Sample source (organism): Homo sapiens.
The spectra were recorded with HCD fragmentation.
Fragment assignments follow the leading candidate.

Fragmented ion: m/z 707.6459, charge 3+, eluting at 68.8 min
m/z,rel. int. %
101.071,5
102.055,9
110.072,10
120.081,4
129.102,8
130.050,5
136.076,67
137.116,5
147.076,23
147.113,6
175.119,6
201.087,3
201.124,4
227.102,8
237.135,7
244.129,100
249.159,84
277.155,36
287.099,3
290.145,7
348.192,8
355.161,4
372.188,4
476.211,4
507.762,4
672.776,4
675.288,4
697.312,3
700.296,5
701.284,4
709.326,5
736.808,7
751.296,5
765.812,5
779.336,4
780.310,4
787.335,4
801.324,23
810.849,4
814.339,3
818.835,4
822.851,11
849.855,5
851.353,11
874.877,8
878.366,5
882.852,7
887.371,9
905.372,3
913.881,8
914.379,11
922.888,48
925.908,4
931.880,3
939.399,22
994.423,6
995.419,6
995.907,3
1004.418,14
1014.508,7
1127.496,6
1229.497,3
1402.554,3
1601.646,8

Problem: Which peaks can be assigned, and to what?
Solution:
ion	m/z
imm(Q)	101.071
imm(E)	102.055
imm(H)	110.072
y1-NH3	130.050
imm(Y)	136.076
y1	147.076
int(AE)	201.087
y2-NH3	227.102
y2	244.129
a2	249.159
b2	277.155
b3	348.192
y3-H2O	355.161
b6-H2O	709.326
y13^2	779.336
b14^2	810.849
y14-NH3^2	814.339
y14^2	822.851
b15^2	874.877
y15-H2O^2	878.366
y15^2	887.371
y16-H2O^2	913.881
y16-NH3^2	914.379
y16^2	922.888
b16^2	939.399
y9	994.423
y17-H2O^2	995.419
y17-NH3^2	995.907
y17^2	1004.418
b9	1127.496

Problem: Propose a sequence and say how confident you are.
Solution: LYAESYERDPSGHDQEPQ, probability 99%

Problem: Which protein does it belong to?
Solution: Phosphoglucomutase-like protein 5 (PGM5, Q15124), residues 521 to 538.

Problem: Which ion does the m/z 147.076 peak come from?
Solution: The m/z 147.076 peak is y1, meaning the last residue (Q), charge 1+.

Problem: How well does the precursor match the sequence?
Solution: Error in ppm: +3.6 (calculated m/z 707.6434).